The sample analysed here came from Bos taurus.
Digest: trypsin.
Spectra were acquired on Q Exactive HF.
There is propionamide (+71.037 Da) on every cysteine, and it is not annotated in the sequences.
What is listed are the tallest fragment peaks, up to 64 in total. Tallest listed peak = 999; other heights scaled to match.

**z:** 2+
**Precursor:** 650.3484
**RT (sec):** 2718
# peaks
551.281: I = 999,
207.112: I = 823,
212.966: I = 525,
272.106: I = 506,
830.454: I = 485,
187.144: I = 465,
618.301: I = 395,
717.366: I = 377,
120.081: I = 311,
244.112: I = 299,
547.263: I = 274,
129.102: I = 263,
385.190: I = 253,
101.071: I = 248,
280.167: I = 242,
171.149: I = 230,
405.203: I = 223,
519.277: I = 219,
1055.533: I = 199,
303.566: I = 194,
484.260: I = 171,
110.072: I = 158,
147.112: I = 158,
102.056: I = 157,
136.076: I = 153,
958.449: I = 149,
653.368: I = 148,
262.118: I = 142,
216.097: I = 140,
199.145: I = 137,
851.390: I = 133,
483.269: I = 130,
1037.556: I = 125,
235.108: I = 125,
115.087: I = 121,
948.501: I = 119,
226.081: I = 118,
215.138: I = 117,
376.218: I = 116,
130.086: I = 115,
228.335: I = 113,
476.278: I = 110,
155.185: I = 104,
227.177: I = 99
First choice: VVPCLVAPM(ox)AGR (confidence 90%)
Chemical formula: C56H98N16O15S2 | Precursor mass error: -1.3 ppm | Explained intensity: 37% | Bond coverage: 5 of 11 | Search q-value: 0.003 | Protein: Filamin B (FLNB, E1BKX7) | Location: 988-999 | Organism: Bos taurus | Observed mass: 1298.682 Da
Fragment annotation:
ion	m/z
y10^2	551.28
y8	830.45
y6	618.30
y7	717.37
y5	547.26
PCL internal	385.19
a2	171.15
y10-64^2	519.28
VPCL internal	484.26
y7-64	653.37
b2	199.15
y5-64	483.27
y10-64	1037.56